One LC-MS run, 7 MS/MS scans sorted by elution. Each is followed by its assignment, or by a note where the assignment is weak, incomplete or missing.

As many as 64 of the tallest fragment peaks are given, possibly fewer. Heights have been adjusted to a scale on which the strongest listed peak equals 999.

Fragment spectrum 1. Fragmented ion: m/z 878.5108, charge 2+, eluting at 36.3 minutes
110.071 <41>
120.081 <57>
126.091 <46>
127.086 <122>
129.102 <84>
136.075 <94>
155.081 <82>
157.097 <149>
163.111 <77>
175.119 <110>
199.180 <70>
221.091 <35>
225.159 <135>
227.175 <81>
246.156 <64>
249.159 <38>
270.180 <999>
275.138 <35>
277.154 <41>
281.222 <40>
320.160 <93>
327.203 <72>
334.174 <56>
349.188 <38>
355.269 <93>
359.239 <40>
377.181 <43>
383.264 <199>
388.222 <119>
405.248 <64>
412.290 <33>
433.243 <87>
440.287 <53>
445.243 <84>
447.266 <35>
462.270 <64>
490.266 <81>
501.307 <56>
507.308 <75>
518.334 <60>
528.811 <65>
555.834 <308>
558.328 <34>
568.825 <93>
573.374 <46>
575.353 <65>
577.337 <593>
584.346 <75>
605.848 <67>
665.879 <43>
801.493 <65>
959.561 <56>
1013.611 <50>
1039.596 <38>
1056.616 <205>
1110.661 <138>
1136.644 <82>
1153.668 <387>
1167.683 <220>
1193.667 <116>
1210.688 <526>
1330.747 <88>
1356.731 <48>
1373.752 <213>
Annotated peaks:
int. GP-CO: 127.086
a2: 129.102
imm Y: 136.075
int. GP: 155.081
b2: 157.097
y1: 175.119
int. LL-CO: 199.180
int. YG: 221.091
int. LL: 227.175
y2: 246.156
int. LY-CO: 249.159
b3: 270.180
int. LY: 277.154
int. LYG: 334.174
a4: 355.269
y3: 359.239
b4: 383.264
y10(2+): 528.811
y11-NH3(2+): 568.825
y5: 573.374
y11(2+): 577.337
y12(2+): 605.848
y7: 801.493
y9: 959.561
y10-NH3: 1039.596
y10: 1056.616
y11-NH3: 1136.644
y11: 1153.668
y12-NH3: 1193.667
y12: 1210.688
y13-NH3: 1356.731
y13: 1373.752
Likeliest peptide: GVLLYGPPGTGK[Carbamyl]TLLAR
How sure: 90%
Also possible: none
Monoisotopic mass: 1755.0043 Da; Intensity explained: 66%; Neutral mass: 1755.007 Da

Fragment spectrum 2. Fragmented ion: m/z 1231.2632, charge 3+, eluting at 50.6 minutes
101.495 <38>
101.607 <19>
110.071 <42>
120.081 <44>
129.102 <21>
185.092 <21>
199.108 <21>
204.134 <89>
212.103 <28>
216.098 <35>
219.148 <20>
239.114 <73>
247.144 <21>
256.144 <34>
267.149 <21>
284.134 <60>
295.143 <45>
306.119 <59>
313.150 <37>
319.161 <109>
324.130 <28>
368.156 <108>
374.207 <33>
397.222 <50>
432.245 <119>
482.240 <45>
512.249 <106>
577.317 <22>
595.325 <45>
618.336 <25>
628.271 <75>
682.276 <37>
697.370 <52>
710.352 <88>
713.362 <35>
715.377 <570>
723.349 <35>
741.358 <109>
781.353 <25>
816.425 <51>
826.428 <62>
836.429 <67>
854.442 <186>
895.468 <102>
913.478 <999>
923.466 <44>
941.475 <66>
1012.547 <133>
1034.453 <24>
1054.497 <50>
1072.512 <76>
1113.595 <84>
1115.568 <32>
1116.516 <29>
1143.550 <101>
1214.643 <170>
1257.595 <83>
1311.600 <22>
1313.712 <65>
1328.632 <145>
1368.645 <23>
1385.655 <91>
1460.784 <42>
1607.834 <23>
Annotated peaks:
imm H: 110.071
imm F: 120.081
y1-H2O: 129.102
int. PT: 199.108
y2: 204.134
int. PN: 212.103
int. NT: 216.098
int. FV-CO: 219.148
b2: 239.114
int. FV: 247.144
int. FF-CO: 267.149
int. FF: 295.143
int. PNT: 313.150
y3: 319.161
b3: 368.156
int. PYL: 374.207
int. PWL: 397.222
y4: 432.245
int. PTPW: 482.240
int. PWLD: 512.249
int. PTPWL: 595.325
b5: 628.271
y6-H2O: 697.370
int. PTPWLD: 710.352
a6: 713.362
y6: 715.377
b6-H2O: 723.349
b6: 741.358
y7: 816.425
b7-H2O: 836.429
b7: 854.442
y8-H2O: 895.468
y8: 913.478
b8-H2O: 923.466
b8: 941.475
y9: 1012.547
b20-NH3(2+): 1034.453
b9-H2O: 1054.497
b9: 1072.512
y10: 1113.595
b21(2+): 1116.516
b10: 1143.550
y11: 1214.643
b11: 1257.595
b12-NH3: 1311.600
y12: 1313.712
b12: 1328.632
b13: 1385.655
y13: 1460.784
y14: 1607.834
Likeliest peptide: HTEPYLLSMANAGPNTN[Deamidated]GSQFFVTTVPTPWLDGK
How sure: 75%
Also possible: HTEPYLLSMANAGPN[Deamidated]TNGSQFFVTTVPTPWLDGK [15%]
Neutral mass: 3690.768 Da

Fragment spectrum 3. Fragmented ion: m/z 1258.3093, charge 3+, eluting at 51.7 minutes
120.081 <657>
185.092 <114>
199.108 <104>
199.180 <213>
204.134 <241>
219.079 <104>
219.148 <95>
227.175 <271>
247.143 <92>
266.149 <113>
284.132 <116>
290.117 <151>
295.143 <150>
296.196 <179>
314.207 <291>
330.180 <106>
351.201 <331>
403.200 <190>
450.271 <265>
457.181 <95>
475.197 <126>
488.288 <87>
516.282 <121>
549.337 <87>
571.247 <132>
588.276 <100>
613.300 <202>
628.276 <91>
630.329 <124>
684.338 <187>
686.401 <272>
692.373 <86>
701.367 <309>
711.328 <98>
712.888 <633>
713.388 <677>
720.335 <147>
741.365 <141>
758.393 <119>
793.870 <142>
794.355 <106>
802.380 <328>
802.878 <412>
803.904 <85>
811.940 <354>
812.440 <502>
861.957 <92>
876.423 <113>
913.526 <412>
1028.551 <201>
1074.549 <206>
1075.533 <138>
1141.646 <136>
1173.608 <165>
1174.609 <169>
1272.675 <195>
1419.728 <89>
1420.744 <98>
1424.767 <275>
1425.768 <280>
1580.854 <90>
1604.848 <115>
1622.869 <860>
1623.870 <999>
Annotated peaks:
imm F: 120.081
int. PT: 199.108
a2: 199.180
y2: 204.134
int. SM: 219.079
int. FV-CO: 219.148
b2: 227.175
int. FV: 247.143
int. SMA: 290.117
int. FF: 295.143
b3-H2O: 296.196
b3: 314.207
y3: 351.201
int. LSMA: 403.200
y4: 450.271
a5: 488.288
b5: 516.282
y5: 549.337
int. PNTNGS: 571.247
b6-NH3: 613.300
b6: 630.329
b7-NH3: 684.338
y6: 686.401
b7: 701.367
y12(2+): 712.888
y12(2+) isotope: 713.388
b8-NH3: 741.365
b8: 758.393
y14(2+): 811.940
y14(2+) isotope: 812.440
y8: 913.526
y9: 1028.551
y10: 1141.646
y12: 1424.767
y12 isotope: 1425.768
y14-H2O: 1604.848
y14: 1622.869
y14 isotope: 1623.870
Likeliest peptide: LLSMANAGPNTNGSQFFVTTVPTPWLDGK[Acetyl]HVVFGK
How sure: 90%
Also possible: none
Monoisotopic mass: 3771.9083 Da; Intensity explained: 74%; Neutral mass: 3771.906 Da; Peptide ends: one end was not made by the enzyme

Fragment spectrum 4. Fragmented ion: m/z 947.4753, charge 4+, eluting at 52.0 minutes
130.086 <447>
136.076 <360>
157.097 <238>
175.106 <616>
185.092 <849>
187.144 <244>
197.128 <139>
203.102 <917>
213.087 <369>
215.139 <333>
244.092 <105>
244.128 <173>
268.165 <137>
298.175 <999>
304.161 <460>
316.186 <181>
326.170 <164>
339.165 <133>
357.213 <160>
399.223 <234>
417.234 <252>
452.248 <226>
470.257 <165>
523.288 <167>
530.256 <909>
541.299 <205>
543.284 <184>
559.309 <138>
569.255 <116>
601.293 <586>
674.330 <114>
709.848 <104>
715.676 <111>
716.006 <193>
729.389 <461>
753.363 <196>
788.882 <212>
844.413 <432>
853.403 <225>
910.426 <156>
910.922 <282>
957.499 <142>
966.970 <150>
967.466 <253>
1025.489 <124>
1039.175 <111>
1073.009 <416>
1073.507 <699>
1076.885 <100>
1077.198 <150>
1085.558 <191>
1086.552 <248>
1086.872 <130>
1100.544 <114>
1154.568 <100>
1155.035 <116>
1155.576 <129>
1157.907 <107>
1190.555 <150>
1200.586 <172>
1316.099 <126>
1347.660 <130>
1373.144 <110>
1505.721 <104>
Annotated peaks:
imm Y: 136.076
a2: 175.106
b2-H2O: 185.092
int. TL-CO: 187.144
int. TL-H2O: 197.128
b2: 203.102
int. PD: 213.087
int. TL: 215.139
int. NE: 244.092
int. DK: 244.128
b3-H2O: 298.175
y2: 304.161
b3: 316.186
int. PDI: 326.170
int. IDK: 357.213
b4-H2O: 399.223
b4: 417.234
y4: 530.256
b6-H2O: 541.299
y9(2+): 543.284
b6: 559.309
int. PDINE: 569.255
y5: 601.293
y11(2+): 674.330
y12(2+): 709.848
y19(3+): 715.676
y19(3+) isotope: 716.006
y6: 729.389
y13(2+): 753.363
y14(2+): 788.882
y7: 844.413
y15(2+): 853.403
y16(2+): 910.426
y16(2+) isotope: 910.922
y8: 957.499
y17(2+): 966.970
y17(2+) isotope: 967.466
y27(3+): 1039.175
y19(2+): 1073.009
y19(2+) isotope: 1073.507
y9: 1085.558
b30(3+): 1086.552
y29(3+): 1100.544
y31(3+): 1157.907
y10: 1200.586
y23(2+): 1316.099
y11: 1347.660
y13: 1505.721
Likeliest peptide: TTLTAAITK[Carbamyl]VLHDAYPDINEASAFDQIDKAPEER
How sure: 90%
Also possible: none
Monoisotopic mass: 3785.8748 Da; Intensity explained: 84%; Neutral mass: 3785.872 Da

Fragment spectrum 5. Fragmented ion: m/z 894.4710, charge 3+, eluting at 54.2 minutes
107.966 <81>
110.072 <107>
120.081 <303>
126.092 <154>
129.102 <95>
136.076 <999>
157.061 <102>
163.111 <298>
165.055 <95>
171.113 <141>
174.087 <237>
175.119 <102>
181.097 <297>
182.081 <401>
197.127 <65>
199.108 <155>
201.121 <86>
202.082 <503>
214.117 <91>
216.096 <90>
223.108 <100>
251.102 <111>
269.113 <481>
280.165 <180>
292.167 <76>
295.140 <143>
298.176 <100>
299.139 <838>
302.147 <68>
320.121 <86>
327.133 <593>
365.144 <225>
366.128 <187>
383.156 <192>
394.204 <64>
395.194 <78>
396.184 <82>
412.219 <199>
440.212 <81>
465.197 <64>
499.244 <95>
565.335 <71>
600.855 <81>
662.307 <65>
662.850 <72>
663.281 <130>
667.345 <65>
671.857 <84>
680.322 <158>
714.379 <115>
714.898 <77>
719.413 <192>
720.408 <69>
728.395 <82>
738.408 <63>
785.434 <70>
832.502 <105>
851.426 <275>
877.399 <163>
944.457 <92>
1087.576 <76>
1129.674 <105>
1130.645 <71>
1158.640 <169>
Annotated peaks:
imm H: 110.072
imm F: 120.081
imm K(ac)-NH3: 126.092
imm Y: 136.076
int. IG: 171.113
int. NS-CO: 174.087
int. PT-H2O: 181.097
y1: 182.081
int. PT: 199.108
int. SL: 201.121
int. NS: 202.082
int. VN: 214.117
int. TN: 216.096
y2-H2O: 251.102
y2: 269.113
int. PSL-H2O: 280.165
int. PSL: 298.176
a2: 299.139
b2: 327.133
y3-H2O: 365.144
y3-NH3: 366.128
y3: 383.156
a3: 412.219
b3: 440.212
y4-NH3: 465.197
y6-H2O: 662.307
b12-H2O(2+): 662.850
b6: 667.345
b12(2+): 671.857
y6: 680.322
b13(2+): 728.395
y8-H2O: 877.399
b9: 1087.576
b10: 1158.640
Likeliest peptide: YYIGGILK[Acetyl]HAPSLLAFTNPTVNSY
How sure: 90%
Also possible: none
Monoisotopic mass: 2680.3901 Da; Intensity explained: 71%; Neutral mass: 2680.391 Da; Peptide ends: one end was not made by the enzyme

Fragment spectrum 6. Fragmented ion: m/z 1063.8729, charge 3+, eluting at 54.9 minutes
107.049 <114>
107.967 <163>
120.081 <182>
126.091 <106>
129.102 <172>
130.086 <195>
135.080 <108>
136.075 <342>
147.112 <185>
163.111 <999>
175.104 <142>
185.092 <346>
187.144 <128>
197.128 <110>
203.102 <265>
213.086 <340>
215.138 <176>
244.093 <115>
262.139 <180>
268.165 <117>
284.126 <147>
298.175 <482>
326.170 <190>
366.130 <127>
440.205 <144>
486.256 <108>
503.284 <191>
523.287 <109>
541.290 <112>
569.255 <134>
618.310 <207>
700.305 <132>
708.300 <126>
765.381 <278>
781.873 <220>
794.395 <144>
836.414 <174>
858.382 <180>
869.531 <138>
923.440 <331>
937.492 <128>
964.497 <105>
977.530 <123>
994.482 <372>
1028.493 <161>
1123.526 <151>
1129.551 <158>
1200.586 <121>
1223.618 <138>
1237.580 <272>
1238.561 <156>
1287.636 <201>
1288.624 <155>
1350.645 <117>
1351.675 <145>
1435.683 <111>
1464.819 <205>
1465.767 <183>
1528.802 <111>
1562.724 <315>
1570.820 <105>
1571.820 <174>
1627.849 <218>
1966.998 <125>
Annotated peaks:
imm F: 120.081
y1-H2O: 129.102
y1-NH3: 130.086
imm Y: 136.075
y1: 147.112
a2: 175.104
b2-H2O: 185.092
int. TL-CO: 187.144
int. TL-H2O: 197.128
b2: 203.102
int. PD: 213.086
int. TL: 215.138
int. NE: 244.093
y2: 262.139
b3-H2O: 298.175
int. PDI: 326.170
y4-NH3: 486.256
y4: 503.284
b6-H2O: 541.290
int. PDINE: 569.255
y5: 618.310
y6: 765.381
y14(2+): 781.873
y7: 836.414
y8: 923.440
y9: 994.482
y10: 1123.526
y21-NH3(2+): 1200.586
y11: 1237.580
y12: 1350.645
y24(2+): 1351.675
b14: 1464.819
y14: 1562.724
b15: 1627.849
Likeliest peptide: TTLTAAITK[Formyl]VLHDAYPDINEASAFDQIDK
How sure: 90%
Also possible: none
Monoisotopic mass: 3188.5877 Da; Intensity explained: 59%; Neutral mass: 3188.597 Da

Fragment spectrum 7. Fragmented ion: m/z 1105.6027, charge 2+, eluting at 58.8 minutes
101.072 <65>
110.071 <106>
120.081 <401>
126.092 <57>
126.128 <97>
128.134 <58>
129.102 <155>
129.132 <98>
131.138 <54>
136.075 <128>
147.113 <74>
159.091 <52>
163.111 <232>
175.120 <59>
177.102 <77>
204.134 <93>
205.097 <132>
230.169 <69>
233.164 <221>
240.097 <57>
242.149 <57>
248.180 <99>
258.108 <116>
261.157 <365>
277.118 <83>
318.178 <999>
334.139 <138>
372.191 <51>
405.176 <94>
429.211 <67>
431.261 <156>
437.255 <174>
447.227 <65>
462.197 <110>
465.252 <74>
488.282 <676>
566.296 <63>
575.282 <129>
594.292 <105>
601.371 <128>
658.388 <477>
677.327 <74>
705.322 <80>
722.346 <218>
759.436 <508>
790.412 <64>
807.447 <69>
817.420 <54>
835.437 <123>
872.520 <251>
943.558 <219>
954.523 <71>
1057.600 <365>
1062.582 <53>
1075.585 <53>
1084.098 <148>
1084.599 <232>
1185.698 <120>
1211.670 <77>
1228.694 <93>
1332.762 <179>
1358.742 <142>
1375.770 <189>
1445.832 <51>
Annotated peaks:
imm Q: 101.072
imm F: 120.081
y1-H2O: 129.102
y1: 147.113
int. GF-CO: 177.102
y2: 204.134
int. GF: 205.097
a2: 233.164
int. EQ-H2O: 240.097
int. QI: 242.149
int. EQ: 258.108
b2: 261.157
int. FE: 277.118
b3: 318.178
int. GFE: 334.139
int. FEQ: 405.176
y5: 431.261
a4: 437.255
int. LGFE: 447.227
int. GFEQ: 462.197
b4: 465.252
y6: 488.282
a5: 566.296
b5: 594.292
y7: 601.371
y8: 658.388
b6-NH3: 705.322
b6: 722.346
y9: 759.436
b7-H2O: 817.420
b7: 835.437
y10: 872.520
y11: 943.558
y12: 1057.600
y13-NH3: 1211.670
y13: 1228.694
y14-NH3: 1358.742
y14: 1375.770
Likeliest peptide: FLGFEQIFK[Carbamyl]NALTGLGIGGGK
How sure: 90%
Also possible: none
Monoisotopic mass: 2209.1895 Da; Intensity explained: 75%; Neutral mass: 2209.191 Da

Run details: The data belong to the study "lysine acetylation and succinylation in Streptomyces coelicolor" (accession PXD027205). The sample was sourced from Streptomyces coelicolor. The sample: strain: M145; material: mycelium cells; medium: TSB with 50 mM glucose; time: log phase, 2 days. Enzyme used for proteolysis: trypsin. Fragment spectra were generated by HCD and measured on Q Exactive HF-X.